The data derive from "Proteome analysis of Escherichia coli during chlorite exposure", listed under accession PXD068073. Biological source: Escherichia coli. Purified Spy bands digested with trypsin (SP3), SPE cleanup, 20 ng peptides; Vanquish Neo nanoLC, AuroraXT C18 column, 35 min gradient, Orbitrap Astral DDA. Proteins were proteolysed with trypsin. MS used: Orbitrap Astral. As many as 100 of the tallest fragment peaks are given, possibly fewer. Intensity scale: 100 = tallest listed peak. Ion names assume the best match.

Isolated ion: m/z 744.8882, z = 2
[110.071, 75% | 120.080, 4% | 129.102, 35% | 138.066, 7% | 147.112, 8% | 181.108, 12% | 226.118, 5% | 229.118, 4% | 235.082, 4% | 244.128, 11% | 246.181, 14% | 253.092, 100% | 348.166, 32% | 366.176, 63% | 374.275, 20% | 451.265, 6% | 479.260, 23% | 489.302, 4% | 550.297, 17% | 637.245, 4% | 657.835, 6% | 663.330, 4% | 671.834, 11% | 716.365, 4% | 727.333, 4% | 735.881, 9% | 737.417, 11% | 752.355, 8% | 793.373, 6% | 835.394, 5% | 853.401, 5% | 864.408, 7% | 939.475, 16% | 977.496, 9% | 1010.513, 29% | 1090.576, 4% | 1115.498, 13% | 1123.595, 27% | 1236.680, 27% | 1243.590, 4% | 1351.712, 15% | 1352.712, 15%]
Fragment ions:
147.112  y1 +K
246.181  y2 +V
374.275  y3 +K
489.302  y4 +D
737.417  y6 +TF
939.475  y8 +SD
1010.513  y9 +A
1123.595  y10 +I
1236.680  y11 +I
1351.712  y12 +D
253.092  b2 +HD
366.176  b3 +I
479.260  b4 +I
550.297  b5 +A
752.355  b7 +SD
853.401  b8 +T
1115.498  b10 +FD
1243.590  b11 +K
671.834  b12²⁺ +V
129.102  y1-H2O
235.082  b2-H2O
348.166  b3-H2O
835.394  b8-H2O
451.265  a4
735.881  parent-H2O²⁺
229.118  DI internal
244.128  DK internal
110.071  H immonium
120.080  F immonium
1352.712  y12 iso1
Likeliest peptide: HDIIASDTFDKVK
Estimated confidence: 0.99
Alternatives: nothing close
PTMs: none; Molecular formula: C66H105N17O22; Calculated monoisotopic mass: 1487.7620 Da; Explained intensity: 89%; Protein match: Periplasmic chaperone Spy (spy, P77754); Position in protein: 88-100; Protein's organism: Escherichia coli; Neutral mass: 1487.762 Da; Cleavage: one end was not made by the enzyme; Residues whose order the peaks leave open: S6-D7